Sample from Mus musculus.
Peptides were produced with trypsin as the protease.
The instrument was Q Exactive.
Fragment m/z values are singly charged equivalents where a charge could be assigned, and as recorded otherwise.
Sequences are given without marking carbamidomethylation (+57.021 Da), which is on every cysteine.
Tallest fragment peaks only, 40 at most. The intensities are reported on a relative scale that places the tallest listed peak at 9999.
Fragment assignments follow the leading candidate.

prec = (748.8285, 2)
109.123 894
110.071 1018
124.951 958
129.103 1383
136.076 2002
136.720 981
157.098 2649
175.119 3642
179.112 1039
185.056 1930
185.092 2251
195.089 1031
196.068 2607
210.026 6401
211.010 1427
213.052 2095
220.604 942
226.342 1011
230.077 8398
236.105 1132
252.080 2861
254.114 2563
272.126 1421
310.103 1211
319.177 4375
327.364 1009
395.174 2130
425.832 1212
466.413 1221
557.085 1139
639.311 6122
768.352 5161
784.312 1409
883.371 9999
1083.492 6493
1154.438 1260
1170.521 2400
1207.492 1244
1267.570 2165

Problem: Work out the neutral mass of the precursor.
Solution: Applying (m/z − 1.00728) × 2 yields 1495.642 Da.

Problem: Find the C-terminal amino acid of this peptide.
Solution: Arginine, R.

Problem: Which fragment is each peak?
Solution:
136.076	imm Y
157.098	int(PS-CO)
175.119	y1+
185.092	int(PS)
213.052	b2-NH3+
230.077	b2+
254.114	int(PSS-H2O)
272.126	int(PSS)
310.103	b3-NH3+
639.311	y5+
768.352	y6+
883.371	y7+
1083.492	y9+
1170.521	y10+
1267.570	y11+

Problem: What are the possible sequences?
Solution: DNPSSLDETAYER (prob. 99%)

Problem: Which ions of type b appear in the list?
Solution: b2.

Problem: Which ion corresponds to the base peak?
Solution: m/z 883.371 is labelled y7+, which refers to the last 7 residues (DETAYER), charge 1+.

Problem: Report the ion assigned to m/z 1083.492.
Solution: The signal at m/z 1083.492 corresponds to y9+, namely the last 9 residues (SLDETAYER), charge 1+.